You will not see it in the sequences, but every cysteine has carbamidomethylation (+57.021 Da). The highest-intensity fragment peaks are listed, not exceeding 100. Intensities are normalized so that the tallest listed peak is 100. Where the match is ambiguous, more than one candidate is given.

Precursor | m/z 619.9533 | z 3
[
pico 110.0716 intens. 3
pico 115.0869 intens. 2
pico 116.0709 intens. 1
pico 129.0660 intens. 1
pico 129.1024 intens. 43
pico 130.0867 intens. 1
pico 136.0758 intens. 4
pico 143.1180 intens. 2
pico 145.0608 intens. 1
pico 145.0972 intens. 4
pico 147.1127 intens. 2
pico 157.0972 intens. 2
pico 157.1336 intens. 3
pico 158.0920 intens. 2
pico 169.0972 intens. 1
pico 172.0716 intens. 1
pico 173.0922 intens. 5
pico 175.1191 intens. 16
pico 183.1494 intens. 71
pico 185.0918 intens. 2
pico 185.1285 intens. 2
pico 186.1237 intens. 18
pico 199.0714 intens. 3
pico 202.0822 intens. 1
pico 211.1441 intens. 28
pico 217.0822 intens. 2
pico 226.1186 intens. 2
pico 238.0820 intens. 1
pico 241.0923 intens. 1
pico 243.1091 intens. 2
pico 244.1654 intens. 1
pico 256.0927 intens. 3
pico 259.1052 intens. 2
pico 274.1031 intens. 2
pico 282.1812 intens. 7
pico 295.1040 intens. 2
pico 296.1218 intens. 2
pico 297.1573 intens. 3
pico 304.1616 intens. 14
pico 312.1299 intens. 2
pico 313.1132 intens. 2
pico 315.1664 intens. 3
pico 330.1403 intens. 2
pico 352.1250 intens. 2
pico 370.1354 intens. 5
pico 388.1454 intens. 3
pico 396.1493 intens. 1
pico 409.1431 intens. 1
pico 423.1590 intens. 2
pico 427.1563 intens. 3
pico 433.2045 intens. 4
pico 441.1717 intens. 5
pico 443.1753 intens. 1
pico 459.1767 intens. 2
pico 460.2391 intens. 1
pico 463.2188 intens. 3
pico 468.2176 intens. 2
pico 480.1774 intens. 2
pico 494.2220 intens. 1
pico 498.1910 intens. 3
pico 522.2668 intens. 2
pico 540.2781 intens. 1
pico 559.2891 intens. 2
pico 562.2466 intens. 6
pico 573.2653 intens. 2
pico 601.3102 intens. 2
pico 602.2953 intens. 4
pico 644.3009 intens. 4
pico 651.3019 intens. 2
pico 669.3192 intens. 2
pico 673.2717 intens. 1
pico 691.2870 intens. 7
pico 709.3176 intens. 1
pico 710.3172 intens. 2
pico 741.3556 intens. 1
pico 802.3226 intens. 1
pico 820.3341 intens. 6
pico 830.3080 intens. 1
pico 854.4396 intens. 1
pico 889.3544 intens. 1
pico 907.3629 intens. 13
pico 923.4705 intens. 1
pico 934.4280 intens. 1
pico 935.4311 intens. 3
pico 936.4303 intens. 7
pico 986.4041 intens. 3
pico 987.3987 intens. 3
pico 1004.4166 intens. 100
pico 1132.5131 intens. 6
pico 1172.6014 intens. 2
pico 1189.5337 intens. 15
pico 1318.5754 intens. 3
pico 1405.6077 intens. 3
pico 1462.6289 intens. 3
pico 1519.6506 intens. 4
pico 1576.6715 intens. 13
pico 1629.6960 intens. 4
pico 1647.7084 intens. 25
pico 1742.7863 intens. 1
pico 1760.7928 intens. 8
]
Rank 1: PLAGGGSEGKPSEEEEER
Confidence: near certain
Lower-ranked matches: none
Modified residues: none | Calculated monoisotopic mass: 1856.8388 Da | Bond coverage: 17 of 17 | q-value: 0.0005 | Observed mass: 1856.838 Da
Peaks accounted for:
| m/z | ion |
|---|---|
| 129.0660 | internal AG |
| 145.0608 | internal GS |
| 157.0972 | internal PS-CO |
| 157.1336 | internal LA-CO |
| 158.0920 | y1-NH3 |
| 172.0716 | internal GGG |
| 175.1191 | y1 |
| 183.1494 | a2 |
| 185.0918 | internal PS |
| 185.1285 | internal LA |
| 186.1237 | internal GK |
| 199.0714 | internal SE-H2O |
| 202.0822 | internal GGS |
| 211.1441 | b2 |
| 217.0822 | internal SE |
| 243.1091 | internal AGGG |
| 256.0927 | internal GSE-H2O |
| 259.1052 | internal GGGS |
| 274.1031 | internal GSE |
| 282.1812 | b3 |
| 297.1573 | internal EGK-H2O |
| 304.1616 | y2 |
| 315.1664 | internal EGK |
| 433.2045 | y3 |
| 443.1753 | internal PSEE |
| 522.2668 | b7-H2O |
| 540.2781 | b7 |
| 562.2466 | y4 |
| 669.3192 | b8 |
| 691.2870 | y5 |
| 802.3226 | y6-H2O |
| 820.3341 | y6 |
| 854.4396 | b10 |
| 889.3544 | y7-H2O |
| 907.3629 | y7 |
| 986.4041 | y8-H2O |
| 987.3987 | y8-NH3 |
| 1004.4166 | y8 |
| 1132.5131 | y9 |
| 1189.5337 | y10 |
| 1318.5754 | y11 |
| 1405.6077 | y12 |
| 1462.6289 | y13 |
| 1519.6506 | y14 |
| 1576.6715 | y15 |
| 1629.6960 | y16-H2O |
| 1647.7084 | y16 |
| 1742.7863 | y17-H2O |
| 1760.7928 | y17 |

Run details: Species listed for the study: Spodoptera frugiperda and Trichoplusia ni. Sample details: strain: Sf21; material: cells; extract: tryptic peptides, high pH reversed-phase prefractionated; method: MaxQuant Andromeda peak list, HCD FTMS. Proteolysis was carried out with trypsin. Where isotope peaks gave a fragment's charge, it was converted to its singly charged m/z.